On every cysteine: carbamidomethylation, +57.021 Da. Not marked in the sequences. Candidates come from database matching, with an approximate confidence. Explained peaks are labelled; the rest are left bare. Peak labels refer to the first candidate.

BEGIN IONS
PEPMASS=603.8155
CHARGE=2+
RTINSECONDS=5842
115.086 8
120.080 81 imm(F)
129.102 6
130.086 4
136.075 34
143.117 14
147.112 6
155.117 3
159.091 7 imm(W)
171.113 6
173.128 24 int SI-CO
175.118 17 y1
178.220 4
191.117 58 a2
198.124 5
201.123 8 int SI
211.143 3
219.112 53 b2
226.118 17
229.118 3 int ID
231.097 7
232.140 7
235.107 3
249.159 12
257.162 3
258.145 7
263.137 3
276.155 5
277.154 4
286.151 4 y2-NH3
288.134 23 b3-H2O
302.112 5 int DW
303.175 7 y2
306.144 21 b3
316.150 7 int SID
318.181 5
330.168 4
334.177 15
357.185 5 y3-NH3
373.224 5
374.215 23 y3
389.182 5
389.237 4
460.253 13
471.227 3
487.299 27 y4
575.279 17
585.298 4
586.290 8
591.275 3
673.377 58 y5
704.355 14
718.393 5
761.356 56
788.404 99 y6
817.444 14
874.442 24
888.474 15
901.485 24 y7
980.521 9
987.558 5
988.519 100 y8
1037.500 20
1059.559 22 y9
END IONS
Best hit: FASIDWLAQR 99%
Modifications: none
Elemental formula: C56H83N15O15
Monoisotopic mass: 1205.6193 Da
Mass error: -2.4 ppm
Matched intensity: 62%
From protein: Lanosterol synthase (LSS, P48449)
Taxon: Homo sapiens
Neutral mass: 1205.616 Da

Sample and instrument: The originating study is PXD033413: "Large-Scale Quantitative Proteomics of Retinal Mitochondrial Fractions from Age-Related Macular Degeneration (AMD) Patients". Sample species: Homo sapiens. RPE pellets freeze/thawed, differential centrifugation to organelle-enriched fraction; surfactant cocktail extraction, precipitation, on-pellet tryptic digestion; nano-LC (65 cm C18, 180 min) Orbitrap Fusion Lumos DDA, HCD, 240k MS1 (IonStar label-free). Conditions of this sample: material: retinal pigment epithelium, organelle-enriched fraction; clinical group: early AMD (Minnesota Grading System stage 2). The digestion used trypsin. The mass spectrometer used for acquisition was Orbitrap Fusion Lumos.